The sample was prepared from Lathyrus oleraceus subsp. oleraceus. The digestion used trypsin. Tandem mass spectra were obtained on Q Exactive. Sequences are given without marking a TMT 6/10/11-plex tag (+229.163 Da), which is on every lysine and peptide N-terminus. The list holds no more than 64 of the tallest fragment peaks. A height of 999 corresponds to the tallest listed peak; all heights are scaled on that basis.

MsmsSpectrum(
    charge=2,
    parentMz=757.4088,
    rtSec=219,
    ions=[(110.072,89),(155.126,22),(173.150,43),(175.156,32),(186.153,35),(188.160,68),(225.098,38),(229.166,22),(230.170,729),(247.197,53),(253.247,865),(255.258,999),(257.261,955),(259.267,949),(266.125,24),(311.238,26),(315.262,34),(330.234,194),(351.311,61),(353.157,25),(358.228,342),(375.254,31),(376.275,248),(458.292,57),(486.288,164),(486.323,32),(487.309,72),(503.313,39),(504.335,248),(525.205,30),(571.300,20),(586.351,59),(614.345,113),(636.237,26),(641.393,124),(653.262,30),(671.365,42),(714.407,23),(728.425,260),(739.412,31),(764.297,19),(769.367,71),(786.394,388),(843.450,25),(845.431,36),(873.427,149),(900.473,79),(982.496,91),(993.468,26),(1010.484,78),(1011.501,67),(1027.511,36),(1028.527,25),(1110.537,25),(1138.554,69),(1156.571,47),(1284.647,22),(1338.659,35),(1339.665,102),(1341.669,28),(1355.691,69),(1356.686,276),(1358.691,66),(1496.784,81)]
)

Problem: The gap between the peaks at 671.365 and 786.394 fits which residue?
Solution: For a gap of 115.029, the match is aspartate (D), with residue mass 115.027.

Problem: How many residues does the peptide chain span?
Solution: Peptide length = 9 residues.

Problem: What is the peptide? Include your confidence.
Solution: QQQGDSHQK, near certain

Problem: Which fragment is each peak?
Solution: cleaved tag 230.170 | b5 786.394 | b1 358.228 | y4 728.425 | y2 504.335 | y1 376.275 | a1 330.234 | b2 486.288 | b6 873.427 | y3 641.393 | b3 614.345 | a7 982.496 | imm H 110.072 | y6 900.473 | b7 1010.484 | y2-NH3 487.309 | b5-NH3 769.367 | y7-NH3 1011.501 | a3 586.351 | a2 458.292 | b4 671.365 | a6 845.431 | y2-H2O 486.323 | y7 1028.527 | internal SHQ 353.157 | y5 843.450

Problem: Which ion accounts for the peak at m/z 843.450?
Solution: You are looking at y5 at m/z 843.450, which corresponds to the last 5 residues (DSHQK), charge 1+.

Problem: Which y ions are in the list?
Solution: y1, y2, y3, y4, y5, y6 and y7.